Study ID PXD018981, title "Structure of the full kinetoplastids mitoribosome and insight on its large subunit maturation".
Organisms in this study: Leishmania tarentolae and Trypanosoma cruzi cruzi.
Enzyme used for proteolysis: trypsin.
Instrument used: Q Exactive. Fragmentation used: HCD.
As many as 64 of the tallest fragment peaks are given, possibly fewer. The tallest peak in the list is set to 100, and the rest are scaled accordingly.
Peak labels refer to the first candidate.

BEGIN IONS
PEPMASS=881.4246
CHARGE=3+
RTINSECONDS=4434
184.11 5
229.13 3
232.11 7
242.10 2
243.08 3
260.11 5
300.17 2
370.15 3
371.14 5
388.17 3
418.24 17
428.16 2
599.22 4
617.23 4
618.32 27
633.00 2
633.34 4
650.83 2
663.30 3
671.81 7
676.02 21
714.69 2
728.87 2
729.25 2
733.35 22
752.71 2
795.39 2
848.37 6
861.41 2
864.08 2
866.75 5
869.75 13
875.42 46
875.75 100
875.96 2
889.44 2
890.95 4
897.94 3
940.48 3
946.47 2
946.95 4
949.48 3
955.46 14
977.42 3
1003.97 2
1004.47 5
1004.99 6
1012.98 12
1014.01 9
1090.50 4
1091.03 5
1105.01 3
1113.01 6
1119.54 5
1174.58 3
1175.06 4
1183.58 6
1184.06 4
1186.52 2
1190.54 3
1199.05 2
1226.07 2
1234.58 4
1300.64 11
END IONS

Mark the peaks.
418.24 -> y4 | 618.32 -> y6 | 733.35 -> y7 | 848.37 -> y8 | 977.42 -> y9 | 1090.50 -> y10 | 1300.64 -> y12 | 650.83 -> y12²⁺ | 728.87 -> y13²⁺ | 260.11 -> b2 | 388.17 -> b3 | 617.23 -> b6 | 1186.52 -> b11 | 671.81 -> b12²⁺ | 897.94 -> b16²⁺ | 955.46 -> b17²⁺ | 1012.98 -> b18²⁺ | 1113.01 -> b20²⁺ | 1199.05 -> b22²⁺ | 1234.58 -> b23²⁺ | 229.13 -> y2-NH3 | 300.17 -> y3-NH3 | 890.95 -> y16-NH3²⁺ | 940.48 -> y17-NH3²⁺ | 1004.99 -> y18-NH3²⁺ | 1091.03 -> y20-NH3²⁺ | 1119.54 -> y21-NH3²⁺ | 1183.58 -> y22-NH3²⁺ | 242.10 -> b2-H2O | 243.08 -> b2-NH3 | 370.15 -> b3-H2O | 371.14 -> b3-NH3 | 428.16 -> b4-NH3 | 599.22 -> b6-H2O | 729.25 -> b7-NH3 | 663.30 -> b12-NH3²⁺ | 889.44 -> b16-NH3²⁺ | 946.47 -> b17-H2O²⁺ | 946.95 -> b17-NH3²⁺ | 1003.97 -> b18-H2O²⁺ | 1004.47 -> b18-NH3²⁺ | 1190.54 -> b22-NH3²⁺ | 1226.07 -> b23-NH3²⁺ | 232.11 -> a2 | 875.42 -> p-H2O³⁺ | 875.75 -> p-NH3³⁺

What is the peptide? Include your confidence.
1) QMQGGDEVGQRRPLLEDDAETAAR (99%)

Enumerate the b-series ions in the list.
b2, b3, b6, b11, b12, b16, b17, b18, b20, b22 and b23.

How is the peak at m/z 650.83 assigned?
That peak, m/z 650.83, is y12²⁺: the last 12 residues (PLLEDDAETAAR), charge 2+.

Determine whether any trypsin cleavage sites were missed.
1, after R11.

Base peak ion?
Peak at m/z 875.75, assigned p-NH3³⁺: the whole peptide after loss of ammonia.